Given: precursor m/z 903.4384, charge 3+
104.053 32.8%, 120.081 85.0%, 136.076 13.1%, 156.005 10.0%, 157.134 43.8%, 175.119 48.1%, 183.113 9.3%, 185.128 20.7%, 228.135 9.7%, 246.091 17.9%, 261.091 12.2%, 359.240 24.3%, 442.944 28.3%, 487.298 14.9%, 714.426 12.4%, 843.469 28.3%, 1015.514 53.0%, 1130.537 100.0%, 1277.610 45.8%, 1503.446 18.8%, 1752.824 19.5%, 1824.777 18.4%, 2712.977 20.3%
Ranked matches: {"ALTEEGIMEVMNLFDGDENIQALR": "90%"}
Modifications: none | Intensity explained: 80% | Bonds covered: 9 of 23 | From protein: Ascorbate-specific PTS system EIIA component (ulaC, A0A0B7GT00) | Observed mass: 2707.293 Da
Peak assignments:
immonium M: 104.053
immonium F: 120.081
a2: 157.134
y1: 175.119
b2: 185.128
int NL: 228.135
int MN: 246.091
int ME: 261.091
y3: 359.240
y4: 487.298
y6: 714.426
y7: 843.469
y9: 1015.514
y10: 1130.537
y11: 1277.610

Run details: Sample conditions: material: cell pellet. Proteins were proteolysed with trypsin. The mass spectrometer used for acquisition was Q Exactive.